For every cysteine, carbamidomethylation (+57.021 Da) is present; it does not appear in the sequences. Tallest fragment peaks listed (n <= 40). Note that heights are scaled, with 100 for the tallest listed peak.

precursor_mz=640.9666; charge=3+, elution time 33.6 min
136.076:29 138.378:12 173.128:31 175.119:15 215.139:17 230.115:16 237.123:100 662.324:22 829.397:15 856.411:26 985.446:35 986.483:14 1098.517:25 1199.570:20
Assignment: TYNNTQTLEGHSDWVR
Reliability: very likely, 90%
Modifications: none
Calculated monoisotopic mass: 1919.8762 Da
Intensity explained: 81%
Cleavages seen: 6 of 15
Protein match: Protein transport protein SEC13 (ASPBRDRAFT_196966, A0A1L9UIG1)
Residues: 209-224
Order not shown by the fragments: T1-Q6, G10-H11, S12-V15
Peaks accounted for: 237.123 [a2] | 985.446 [y8] | 136.076 [imm. Y] | 856.411 [y7] | 1098.517 [y9] | 662.324 [y5] | 1199.570 [y10] | 215.139 [internal-TL] | 230.115 [internal-TQ] | 175.119 [y1]

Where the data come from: Sample species: Aspergillus brasiliensis CBS 101740. The sample: strain: CBS 101740; material: conidia; treatment: pulsed light; dose: 1.24 J/cm2. Proteins were digested with trypsin. Which instrument? Q Exactive HF.